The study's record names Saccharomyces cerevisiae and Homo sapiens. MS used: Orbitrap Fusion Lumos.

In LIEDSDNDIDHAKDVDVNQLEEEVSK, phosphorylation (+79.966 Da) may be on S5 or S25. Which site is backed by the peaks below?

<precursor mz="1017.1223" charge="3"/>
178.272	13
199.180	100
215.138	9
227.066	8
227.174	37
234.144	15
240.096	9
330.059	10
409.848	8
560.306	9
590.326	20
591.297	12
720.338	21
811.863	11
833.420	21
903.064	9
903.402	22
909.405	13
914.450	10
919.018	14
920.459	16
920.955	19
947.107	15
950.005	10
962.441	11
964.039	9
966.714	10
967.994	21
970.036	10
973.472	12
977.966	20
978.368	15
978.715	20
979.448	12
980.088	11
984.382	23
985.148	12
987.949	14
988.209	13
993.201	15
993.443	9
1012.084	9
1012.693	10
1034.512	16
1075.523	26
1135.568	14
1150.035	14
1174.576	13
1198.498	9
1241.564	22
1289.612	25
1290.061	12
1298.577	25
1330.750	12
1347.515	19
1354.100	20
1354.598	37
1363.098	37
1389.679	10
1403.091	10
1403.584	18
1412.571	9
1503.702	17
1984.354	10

The site turns out to be S5: LIEDS[+79.9663]DNDIDHAKDVDVNQLEEEVSK. y6 at 720.338, y9 at 1075.523 and y11 at 1289.612 can be explained by S5 but not by S25.

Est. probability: 0.99
Annotated peaks:
199.180: a2
227.174: b2
234.144: y2
591.297: y5
720.338: y6
833.420: y7
920.459: y16^2
920.955: y16^2 iso1
977.966: y17^2
1034.512: y18^2
1075.523: y9
1174.576: y10
1289.612: y11
1290.061: y22^2
1298.577: y23-H3PO4^2
1347.515: b11
1363.098: y24-H3PO4^2
1403.584: y24-NH3^2
1503.702: y13